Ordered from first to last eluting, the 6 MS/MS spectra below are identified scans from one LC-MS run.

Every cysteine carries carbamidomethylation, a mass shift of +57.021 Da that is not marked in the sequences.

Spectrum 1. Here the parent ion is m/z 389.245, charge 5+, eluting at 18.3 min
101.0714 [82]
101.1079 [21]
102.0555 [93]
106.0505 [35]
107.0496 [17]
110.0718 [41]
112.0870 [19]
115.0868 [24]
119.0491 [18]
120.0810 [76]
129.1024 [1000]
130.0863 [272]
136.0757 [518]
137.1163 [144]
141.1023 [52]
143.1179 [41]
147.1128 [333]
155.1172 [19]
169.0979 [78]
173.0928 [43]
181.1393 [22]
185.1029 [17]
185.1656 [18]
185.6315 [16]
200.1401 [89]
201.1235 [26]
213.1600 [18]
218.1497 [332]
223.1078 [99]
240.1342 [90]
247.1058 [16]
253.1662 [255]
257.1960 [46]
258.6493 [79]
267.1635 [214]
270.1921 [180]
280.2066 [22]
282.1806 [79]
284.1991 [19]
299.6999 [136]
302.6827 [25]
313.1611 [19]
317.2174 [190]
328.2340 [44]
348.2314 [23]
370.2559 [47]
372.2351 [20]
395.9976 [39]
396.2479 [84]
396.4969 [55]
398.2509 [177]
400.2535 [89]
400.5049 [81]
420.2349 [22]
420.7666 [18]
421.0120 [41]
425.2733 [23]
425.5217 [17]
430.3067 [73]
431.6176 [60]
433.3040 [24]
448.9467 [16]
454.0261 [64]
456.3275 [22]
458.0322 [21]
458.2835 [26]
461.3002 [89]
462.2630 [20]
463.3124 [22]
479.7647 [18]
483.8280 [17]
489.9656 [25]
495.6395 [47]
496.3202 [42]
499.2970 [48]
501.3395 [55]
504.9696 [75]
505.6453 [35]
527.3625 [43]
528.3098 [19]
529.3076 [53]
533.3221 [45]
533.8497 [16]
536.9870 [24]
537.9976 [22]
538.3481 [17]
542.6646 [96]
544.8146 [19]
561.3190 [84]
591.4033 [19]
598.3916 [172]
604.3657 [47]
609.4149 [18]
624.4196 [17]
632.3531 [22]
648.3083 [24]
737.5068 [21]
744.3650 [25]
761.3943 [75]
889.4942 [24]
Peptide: LRQYAEKKAKKPALVAK [secure, 99%]
Intensity explained: 69%
Cleavages seen: 14 of 16
Precursor neutral mass: 1941.189 Da
Fragment ions: 101.07 is imm Q | 101.11 is imm K | 102.06 is imm E | 112.09 is imm R-NH3 | 129.10 is y1-H2O+ | 130.09 is y1-NH3+ | 136.08 is imm Y | 141.10 is int(PA-CO) | 147.11 is y1+ | 169.10 is int(PA) | 185.17 is int(LV-CO) | 200.14 is y2-H2O+ | 201.12 is y2-NH3+ | 213.16 is int(LV) | 218.15 is y2+ | 253.17 is b2-NH3+ | 257.20 is int(KK) | 270.19 is b2+ | 282.18 is int(PAL) | 284.20 is int(ALV) | 299.70 is y6++ | 317.22 is y3+ | 328.23 is int(KKA) | 370.26 is a3+ | 398.25 is b3+ | 430.31 is y4+ | 448.95 is b11+++ | 456.33 is int(KKAK) | 461.30 is y13+++ | 463.31 is y9++ | 501.34 is y5+ | 504.97 is b13+++ | 527.36 is y10++ | 533.32 is a4+ | 542.66 is b14+++ | 544.81 is b9++ | 561.32 is b4+ | 591.40 is y11++ | 598.39 is y6+ | 632.35 is b5+ | 744.37 is b6-NH3+ | 761.39 is b6+ | 889.49 is b7+

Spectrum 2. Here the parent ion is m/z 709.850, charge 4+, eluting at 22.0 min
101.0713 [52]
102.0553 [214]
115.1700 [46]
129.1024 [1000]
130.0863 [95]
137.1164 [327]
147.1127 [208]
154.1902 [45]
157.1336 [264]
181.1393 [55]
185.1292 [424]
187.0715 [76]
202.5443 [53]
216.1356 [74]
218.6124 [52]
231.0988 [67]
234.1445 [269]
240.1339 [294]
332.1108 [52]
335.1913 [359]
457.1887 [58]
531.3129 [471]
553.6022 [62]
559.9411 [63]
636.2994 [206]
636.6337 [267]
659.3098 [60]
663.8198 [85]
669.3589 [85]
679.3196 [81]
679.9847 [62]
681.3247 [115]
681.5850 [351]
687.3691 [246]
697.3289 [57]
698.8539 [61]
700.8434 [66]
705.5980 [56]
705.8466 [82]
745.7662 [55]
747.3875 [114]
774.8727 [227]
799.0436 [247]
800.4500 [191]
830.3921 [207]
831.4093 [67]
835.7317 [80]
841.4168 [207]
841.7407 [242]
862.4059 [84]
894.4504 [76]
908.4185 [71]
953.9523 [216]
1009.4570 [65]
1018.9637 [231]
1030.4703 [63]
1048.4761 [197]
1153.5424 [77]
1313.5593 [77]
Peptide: IAEKGSTIETEQKEDKGEDSEPVTSK as its M+1 isotope [probable, 90%]
Intensity explained: 65%
Cleavages seen: 14 of 25
Precursor neutral mass: 2835.371 Da (M+1 peak)
Fragment ions: 101.07 is imm Q | 102.06 is imm E | 129.10 is y1-H2O+ | 130.09 is y1-NH3+ | 147.11 is y1+ | 157.13 is a2+ | 185.13 is b2+ | 187.07 is int(GE) | 216.14 is y2-H2O+ | 231.10 is int(ET) | 234.14 is y2+ | 332.11 is int(EDS) | 335.19 is y3+ | 531.31 is y5+ | 636.30 is y17+++ | 636.63 is y17+++ isotope | 669.36 is b7-H2O+ | 679.32 is y18+++ | 681.32 is y25++++ | 687.37 is b7+ | 747.39 is y7+ | 774.87 is y14++ | 800.45 is b8+ | 841.42 is y23+++ | 862.41 is y8+ | 894.45 is b16++ | 953.95 is y17++ | 1009.46 is y18-H2O++ | 1030.47 is y10-H2O+ | 1048.48 is y10+

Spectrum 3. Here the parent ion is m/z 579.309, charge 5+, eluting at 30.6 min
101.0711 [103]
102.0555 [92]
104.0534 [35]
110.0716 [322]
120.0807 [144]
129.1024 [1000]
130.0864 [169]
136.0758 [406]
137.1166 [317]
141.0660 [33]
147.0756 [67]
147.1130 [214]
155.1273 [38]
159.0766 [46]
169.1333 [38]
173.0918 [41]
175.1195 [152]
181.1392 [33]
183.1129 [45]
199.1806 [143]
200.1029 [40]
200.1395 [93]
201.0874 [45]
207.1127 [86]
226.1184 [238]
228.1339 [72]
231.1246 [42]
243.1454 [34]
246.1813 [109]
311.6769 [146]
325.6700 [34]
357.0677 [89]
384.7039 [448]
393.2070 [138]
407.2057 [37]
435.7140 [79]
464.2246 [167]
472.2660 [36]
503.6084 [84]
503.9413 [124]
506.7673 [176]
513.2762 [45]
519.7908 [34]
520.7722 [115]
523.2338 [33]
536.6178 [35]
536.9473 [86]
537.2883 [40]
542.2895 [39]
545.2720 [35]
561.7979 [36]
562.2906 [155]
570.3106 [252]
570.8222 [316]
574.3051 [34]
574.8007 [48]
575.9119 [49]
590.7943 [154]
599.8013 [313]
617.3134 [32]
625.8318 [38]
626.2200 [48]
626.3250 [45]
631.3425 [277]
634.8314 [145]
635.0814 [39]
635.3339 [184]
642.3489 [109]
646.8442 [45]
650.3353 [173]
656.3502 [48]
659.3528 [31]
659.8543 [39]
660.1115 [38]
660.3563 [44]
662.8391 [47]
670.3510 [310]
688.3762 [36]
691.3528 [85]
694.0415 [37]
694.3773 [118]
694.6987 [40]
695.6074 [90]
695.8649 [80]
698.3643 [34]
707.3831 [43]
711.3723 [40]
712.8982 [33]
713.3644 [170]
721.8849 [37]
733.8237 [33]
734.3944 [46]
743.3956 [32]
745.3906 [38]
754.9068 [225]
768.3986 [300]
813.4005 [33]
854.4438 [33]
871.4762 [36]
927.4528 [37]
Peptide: LNERHYGGLTGLNKAETAAKHGEAQVK [secure, 99%]
Intensity explained: 60%
Cleavages seen: 18 of 26
Precursor neutral mass: 2891.509 Da
Fragment ions: 101.07 is imm Q | 102.06 is imm E | 110.07 is imm H | 129.10 is y1-H2O+ | 130.09 is y1-NH3+ | 136.08 is imm Y | 141.07 is int(TG-H2O) | 147.11 is y1+ | 159.08 is int(TG) | 173.09 is int(TA) | 200.10 is int(AQ) | 200.14 is a2+ | 201.09 is int(AE) | 228.13 is b2+ | 243.15 is int(NK) | 246.18 is y2+ | 325.67 is b5++ | 384.70 is y7++ | 407.21 is b6++ | 435.71 is b7++ | 464.22 is b8++ | 513.28 is b4+ | 519.79 is y10++ | 520.77 is b9++ | 542.29 is b15+++ | 561.80 is y11-NH3++ | 562.29 is b10-H2O++ | 570.31 is y11++ | 590.79 is b11-H2O++ | 599.80 is b11++ | 625.83 is y12-H2O++ | 626.33 is y12-NH3++ | 631.34 is y6+ | 634.83 is y12++ | 635.33 is y12++ isotope | 650.34 is b5+ | 656.35 is b12++ | 670.35 is y13++ | 694.04 is y21+++ | 713.36 is b13++ | 734.39 is y14++ | 768.40 is y7+ | 813.40 is b6+

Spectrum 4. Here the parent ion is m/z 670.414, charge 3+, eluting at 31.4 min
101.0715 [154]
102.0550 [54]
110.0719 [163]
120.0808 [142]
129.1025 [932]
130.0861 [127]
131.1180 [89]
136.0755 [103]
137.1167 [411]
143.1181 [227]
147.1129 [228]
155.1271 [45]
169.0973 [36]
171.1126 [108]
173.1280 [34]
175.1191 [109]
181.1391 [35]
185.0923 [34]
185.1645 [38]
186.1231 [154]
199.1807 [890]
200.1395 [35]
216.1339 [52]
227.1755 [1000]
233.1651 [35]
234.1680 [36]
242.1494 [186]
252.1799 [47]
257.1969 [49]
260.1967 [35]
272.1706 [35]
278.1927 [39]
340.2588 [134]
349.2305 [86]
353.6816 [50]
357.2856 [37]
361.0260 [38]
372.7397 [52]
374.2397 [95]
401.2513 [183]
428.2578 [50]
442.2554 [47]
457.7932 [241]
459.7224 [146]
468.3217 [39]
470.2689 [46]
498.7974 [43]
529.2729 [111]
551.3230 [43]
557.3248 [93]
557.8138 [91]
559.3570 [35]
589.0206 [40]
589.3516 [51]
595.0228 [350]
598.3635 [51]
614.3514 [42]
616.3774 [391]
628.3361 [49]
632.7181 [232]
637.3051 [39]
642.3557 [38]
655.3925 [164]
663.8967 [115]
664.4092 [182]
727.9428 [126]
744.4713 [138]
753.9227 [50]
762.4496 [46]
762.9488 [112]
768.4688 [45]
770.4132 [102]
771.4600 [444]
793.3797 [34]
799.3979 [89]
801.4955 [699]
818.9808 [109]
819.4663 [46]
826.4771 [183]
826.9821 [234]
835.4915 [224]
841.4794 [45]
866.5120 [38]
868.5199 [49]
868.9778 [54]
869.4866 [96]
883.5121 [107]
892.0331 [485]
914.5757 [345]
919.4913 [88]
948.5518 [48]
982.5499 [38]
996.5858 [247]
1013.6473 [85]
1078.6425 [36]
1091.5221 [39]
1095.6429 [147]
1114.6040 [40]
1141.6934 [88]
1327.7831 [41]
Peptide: ILLQSKNAGAVIGKGGKNIK [secure, 99%]
Intensity explained: 72%
Cleavages seen: 16 of 19
Precursor neutral mass: 2008.220 Da
Fragment ions: 101.07 is imm Q | 129.10 is y1-H2O+ | 130.09 is y1-NH3+ | 143.12 is int(AV-CO) | 147.11 is y1+ | 171.11 is int(AV) | 186.12 is int(GK) | 199.18 is a2+ | 216.13 is int(SK) | 227.18 is b2+ | 242.15 is int(LQ) | 260.20 is y2+ | 340.26 is b3+ | 372.74 is y7++ | 374.24 is y3+ | 401.25 is y8++ | 457.79 is y9++ | 468.32 is b4+ | 498.80 is b10++ | 557.32 is y17+++ | 559.36 is y5+ | 595.02 is y18+++ | 598.36 is y13-NH3++ | 616.38 is y6+ | 632.72 is y19+++ | 663.90 is y14++ | 664.41 is parent-H2O+++ | 727.94 is y15++ | 744.47 is y7+ | 762.45 is y16-H2O++ | 762.95 is y16-NH3++ | 771.46 is y16++ | 801.50 is y8+ | 826.48 is y17-H2O++ | 826.98 is y17-NH3++ | 835.49 is y17++ | 866.51 is b18-H2O++ | 868.52 is b8+ | 883.51 is y18-NH3++ | 892.03 is y18++ | 914.58 is y9+ | 996.59 is b10+ | 1013.65 is y10+ | 1095.64 is b11+

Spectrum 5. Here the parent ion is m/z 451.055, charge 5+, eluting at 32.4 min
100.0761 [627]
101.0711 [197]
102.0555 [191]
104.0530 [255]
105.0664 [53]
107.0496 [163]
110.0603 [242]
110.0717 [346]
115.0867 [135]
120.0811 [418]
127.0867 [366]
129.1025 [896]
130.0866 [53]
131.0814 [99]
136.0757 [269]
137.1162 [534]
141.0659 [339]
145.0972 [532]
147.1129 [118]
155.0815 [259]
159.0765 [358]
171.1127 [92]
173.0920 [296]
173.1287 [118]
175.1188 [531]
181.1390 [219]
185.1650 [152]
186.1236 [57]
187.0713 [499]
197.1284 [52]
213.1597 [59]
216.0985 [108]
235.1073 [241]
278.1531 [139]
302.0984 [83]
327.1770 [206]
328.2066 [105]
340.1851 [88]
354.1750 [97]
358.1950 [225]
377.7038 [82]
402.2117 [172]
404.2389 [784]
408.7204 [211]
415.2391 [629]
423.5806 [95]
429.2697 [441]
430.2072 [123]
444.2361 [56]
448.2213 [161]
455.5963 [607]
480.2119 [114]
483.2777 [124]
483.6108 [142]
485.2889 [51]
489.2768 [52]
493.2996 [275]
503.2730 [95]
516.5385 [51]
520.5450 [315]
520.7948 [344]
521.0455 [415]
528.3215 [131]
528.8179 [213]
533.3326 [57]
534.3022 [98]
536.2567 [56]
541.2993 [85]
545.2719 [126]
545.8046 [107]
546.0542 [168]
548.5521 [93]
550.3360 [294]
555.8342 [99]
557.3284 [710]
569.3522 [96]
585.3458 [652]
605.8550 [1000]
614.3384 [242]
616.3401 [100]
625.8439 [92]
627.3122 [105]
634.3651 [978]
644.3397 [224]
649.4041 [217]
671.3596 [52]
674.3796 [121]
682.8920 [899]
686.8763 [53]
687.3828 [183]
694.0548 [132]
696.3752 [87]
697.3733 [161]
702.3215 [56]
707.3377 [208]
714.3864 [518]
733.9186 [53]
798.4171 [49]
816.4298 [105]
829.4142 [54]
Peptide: ATGGNRTKTPGPGAQSALRALAR [probable, 90%]
Intensity explained: 35%
Cleavages seen: 10 of 22
Precursor neutral mass: 2250.239 Da
Fragment ions: 101.07 is imm Q | 145.10 is a2+ | 155.08 is b2-H2O+ | 173.09 is b2+ | 175.12 is y1+ | 216.10 is int(TGG) | 354.18 is int(PGAQ) | 404.24 is y12+++ | 429.27 is y8++ | 444.24 is b9++ | 455.60 is y14+++ | 489.28 is y15+++ | 493.30 is y9++ | 528.82 is y10++ | 557.33 is y11++ | 569.35 is y5-NH3+ | 605.86 is y12++ | 634.37 is y13++ | 674.38 is y14-NH3++ | 682.89 is y14++

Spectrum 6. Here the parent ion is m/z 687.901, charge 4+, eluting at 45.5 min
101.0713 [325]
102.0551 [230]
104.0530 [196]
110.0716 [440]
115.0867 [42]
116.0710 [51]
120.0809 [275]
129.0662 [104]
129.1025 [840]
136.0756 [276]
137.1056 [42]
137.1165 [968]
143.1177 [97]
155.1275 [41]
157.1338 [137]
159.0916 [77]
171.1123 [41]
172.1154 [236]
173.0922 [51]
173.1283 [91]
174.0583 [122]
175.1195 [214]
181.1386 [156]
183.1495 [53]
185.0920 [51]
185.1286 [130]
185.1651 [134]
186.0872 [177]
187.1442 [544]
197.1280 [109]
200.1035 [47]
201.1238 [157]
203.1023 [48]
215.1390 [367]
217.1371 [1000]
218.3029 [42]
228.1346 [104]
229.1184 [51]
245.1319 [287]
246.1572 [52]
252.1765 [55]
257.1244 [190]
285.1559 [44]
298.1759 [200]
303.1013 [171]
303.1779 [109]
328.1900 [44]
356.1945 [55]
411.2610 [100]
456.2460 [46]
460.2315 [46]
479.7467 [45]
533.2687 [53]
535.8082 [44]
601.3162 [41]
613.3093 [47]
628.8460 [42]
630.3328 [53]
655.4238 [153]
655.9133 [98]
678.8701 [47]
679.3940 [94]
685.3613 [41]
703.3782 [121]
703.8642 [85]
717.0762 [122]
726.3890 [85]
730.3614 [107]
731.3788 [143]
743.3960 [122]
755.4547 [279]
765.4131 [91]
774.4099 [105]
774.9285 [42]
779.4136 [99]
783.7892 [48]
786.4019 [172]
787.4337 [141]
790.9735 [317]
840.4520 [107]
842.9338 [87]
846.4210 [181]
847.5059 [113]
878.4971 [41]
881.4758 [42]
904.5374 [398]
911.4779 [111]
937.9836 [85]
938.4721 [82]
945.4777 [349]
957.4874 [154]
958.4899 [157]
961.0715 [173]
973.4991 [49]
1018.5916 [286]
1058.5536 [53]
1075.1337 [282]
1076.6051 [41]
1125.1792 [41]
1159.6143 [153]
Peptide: MIAGQVLDINLAAEPKVNRGKAGVKR [probable, 90%]
Intensity explained: 31%
Cleavages seen: 9 of 25
Precursor neutral mass: 2747.575 Da
Fragment ions: 101.07 is imm Q | 102.06 is imm E | 104.05 is imm M | 175.12 is y1+ | 217.14 is a2+ | 228.13 is int(AGV) | 245.13 is b2+ | 257.12 is int(AGQ) | 285.16 is int(GQV) | 328.19 is int(VLD) | 356.19 is int(AGQV) | 456.25 is int(QVLD) | 679.39 is y19+++ | 755.45 is y14++ | 790.97 is y15++ | 847.51 is y16++ | 904.54 is y17++ | 961.07 is y18++ | 1018.59 is y19++ | 1075.13 is y20++

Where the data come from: The sample under study is from Homo sapiens. Conditions of this sample: material: cell lysate; method: SILAC, Q Exactive; silac pair: MCF-10A vs MCF-7. The sample was digested using trypsin. How were the ions fragmented? By HCD.